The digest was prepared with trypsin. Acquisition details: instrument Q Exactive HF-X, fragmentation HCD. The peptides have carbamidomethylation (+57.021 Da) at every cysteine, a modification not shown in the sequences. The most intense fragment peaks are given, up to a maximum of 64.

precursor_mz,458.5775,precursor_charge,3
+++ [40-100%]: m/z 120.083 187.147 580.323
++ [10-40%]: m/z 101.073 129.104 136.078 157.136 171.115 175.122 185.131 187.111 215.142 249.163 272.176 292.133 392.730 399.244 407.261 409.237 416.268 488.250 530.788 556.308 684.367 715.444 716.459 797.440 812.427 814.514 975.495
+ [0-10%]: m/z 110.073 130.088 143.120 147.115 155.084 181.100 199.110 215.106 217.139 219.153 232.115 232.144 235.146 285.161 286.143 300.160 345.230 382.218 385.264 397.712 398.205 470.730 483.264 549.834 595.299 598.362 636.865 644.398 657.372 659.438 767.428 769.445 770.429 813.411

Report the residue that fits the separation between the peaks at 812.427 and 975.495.
The gap is 163.068, which matches tyrosine (Y), residue mass 163.063.

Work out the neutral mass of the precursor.
M = (m/z − 1.00728) × 3 = 1372.711 Da.

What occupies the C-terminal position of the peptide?
Arginine (R).

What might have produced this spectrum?
LADVYQQFHPR (99%)

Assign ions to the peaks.
120.083 imm. F, 272.176 y2, 136.078 imm. Y, 157.136 a2, 175.122 y1, 684.367 y5, 185.131 b2, 812.427 y6, 556.308 y4, 975.495 y7, 409.237 y3, 488.250 y7(2+), 101.073 imm. Q, 300.160 b3, 286.143 int. ADV, 398.205 y6-NH3(2+), 595.299 y9(2+), 110.073 imm. H

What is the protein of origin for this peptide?
Tyrosine recombinase XerD (ripX, A0A2X0PWZ1, Brochothrix thermosphacta), residues 288 to 298 (not unique: other genes encoding it, 1).

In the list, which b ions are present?
b2 and b3.

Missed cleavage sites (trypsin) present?
Missed cleavages: none.

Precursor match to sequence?
m/z calculated: 458.5702. Resulting error: +15.9 ppm.